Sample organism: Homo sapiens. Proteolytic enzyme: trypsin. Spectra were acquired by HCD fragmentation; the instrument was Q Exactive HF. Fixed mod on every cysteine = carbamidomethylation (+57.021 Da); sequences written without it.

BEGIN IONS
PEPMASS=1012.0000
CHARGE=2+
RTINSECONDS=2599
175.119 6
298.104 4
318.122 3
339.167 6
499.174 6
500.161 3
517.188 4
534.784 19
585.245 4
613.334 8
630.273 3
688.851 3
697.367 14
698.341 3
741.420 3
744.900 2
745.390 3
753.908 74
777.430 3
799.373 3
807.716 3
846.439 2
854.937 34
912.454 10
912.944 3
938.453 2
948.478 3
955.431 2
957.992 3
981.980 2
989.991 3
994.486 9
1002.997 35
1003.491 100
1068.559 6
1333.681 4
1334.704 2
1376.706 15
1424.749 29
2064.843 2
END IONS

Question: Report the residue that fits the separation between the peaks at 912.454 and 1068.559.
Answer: With a residue mass of 156.101, arginine (R) matches the gap of 156.105.

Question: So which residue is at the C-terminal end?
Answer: It is arginine (R).

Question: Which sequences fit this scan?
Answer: QADSDIPLDRLTISYCR - secure

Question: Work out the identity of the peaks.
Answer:
p-NH3 2+ 1003.491
y12 2+ 753.908
p-H2O 2+ 1002.997
y14 2+ 854.937
y8 2+ 534.784
y11-NH3 1376.706
y11 2+ 697.367
y7 912.454
y8 1068.559
y1 175.119
b5-H2O 499.174
y4 585.245
b5 517.188
b3-NH3 298.104
b5-NH3 500.161
y2-NH3 318.122
y12-NH3 2+ 745.390
y11-NH3 2+ 688.851
y6 799.373
b6 630.273
b9 955.431
y12-H2O 2+ 744.900

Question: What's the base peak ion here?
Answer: m/z 1003.491 corresponds to p-NH3 2+, i.e. the whole peptide after loss of ammonia.